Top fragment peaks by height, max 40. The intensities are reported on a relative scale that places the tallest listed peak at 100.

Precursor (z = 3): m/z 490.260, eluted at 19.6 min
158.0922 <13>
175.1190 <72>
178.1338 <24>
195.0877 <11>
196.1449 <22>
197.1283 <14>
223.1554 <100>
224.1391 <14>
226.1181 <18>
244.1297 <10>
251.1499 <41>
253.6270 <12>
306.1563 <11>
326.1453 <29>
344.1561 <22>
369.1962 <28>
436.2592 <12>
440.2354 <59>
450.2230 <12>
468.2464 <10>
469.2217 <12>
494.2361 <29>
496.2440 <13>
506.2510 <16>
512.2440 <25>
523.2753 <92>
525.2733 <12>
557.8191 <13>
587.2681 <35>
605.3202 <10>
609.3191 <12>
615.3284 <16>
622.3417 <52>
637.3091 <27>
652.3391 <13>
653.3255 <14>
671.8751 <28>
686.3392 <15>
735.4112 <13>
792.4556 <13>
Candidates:
1) QLKDQGLVM(ox)AGHR - 90%
Formula: C61H105N21O19S
Intensity explained: 42%
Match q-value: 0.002
Protein: Protein transport protein SEC61 subunit alpha (MMYC01_206530, A0A175VZ81)
Residues: 393-405
Organism: Madurella mycetomatis
Stretches of unproven order: Q1-L7, G11-H12
Explained peaks:
ion	m/z
y1	175.1190
y3	369.1962
y4	440.2354
y5	587.2681
y6	686.3392
y1-NH3	158.0922
y5-CH4SO	523.2753
y6-CH4SO	622.3417
b2-H2O	224.1391
b4-NH3	468.2464
b6-H2O	652.3391
b6-NH3	653.3255

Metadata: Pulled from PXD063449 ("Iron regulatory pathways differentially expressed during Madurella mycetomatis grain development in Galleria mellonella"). organism=Madurella mycetomatis. Sample details: strain: MM55; material: mycelia; treatment: iron limitation; time: 7 days; medium: iron-deplete yeast nitrogen base with glucose and glutamine, pH 6.5; extract: SDS lysate, FASP tryptic digest. Proteins were cut into peptides with trypsin. Note that the data were acquired on Q Exactive with HCD fragmentation.